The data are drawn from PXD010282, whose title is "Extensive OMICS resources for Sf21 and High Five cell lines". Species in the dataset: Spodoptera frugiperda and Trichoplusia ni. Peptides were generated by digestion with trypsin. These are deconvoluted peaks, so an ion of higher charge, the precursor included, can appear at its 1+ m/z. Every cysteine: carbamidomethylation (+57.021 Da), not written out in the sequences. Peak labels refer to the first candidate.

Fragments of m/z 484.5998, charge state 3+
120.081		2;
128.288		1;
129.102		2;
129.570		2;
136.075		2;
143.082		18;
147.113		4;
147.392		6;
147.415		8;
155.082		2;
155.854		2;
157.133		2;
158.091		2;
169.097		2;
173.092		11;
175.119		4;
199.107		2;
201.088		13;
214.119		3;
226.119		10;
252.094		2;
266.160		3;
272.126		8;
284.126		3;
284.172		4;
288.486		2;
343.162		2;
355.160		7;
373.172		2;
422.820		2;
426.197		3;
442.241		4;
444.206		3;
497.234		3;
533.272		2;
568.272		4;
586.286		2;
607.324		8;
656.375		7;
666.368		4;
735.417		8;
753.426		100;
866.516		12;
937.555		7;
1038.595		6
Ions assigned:
ion	m/z
y1 +K	147.113
y2 +H	284.172
y4 +SA	442.241
y6 +TL	656.375
y7 +P	753.426
y8 +L	866.516
y9 +A	937.555
y10 +T	1038.595
b2 +AA	143.082
b3 +A	214.119
b4 +E	343.162
b7 +ATA	586.286
y1-H2O	129.102
y2-H2O	266.160
y7-H2O	735.417
b6-H2O	497.234
b7-H2O	568.272
int(AT-H2O)	155.082
int(AT)	173.092
int(PT)	199.107
int(AE)	201.088
int(AAE)	272.126
int(AEAT)	373.172
int(PTLSAH)	607.324
Peptide matches:
1. AAAEATALPTLSAHK, confident, 99%
Mods: none
Molecular formula: C63H106N18O21
Calculated monoisotopic mass: 1450.7780 Da
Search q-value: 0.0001
Source protein: Ribosome biogenesis protein NOP53 (LOC113499231, A0A7E5W4J8)
Organism: Trichoplusia ni
Residues the ladder does not order: T10-L11, S12-A13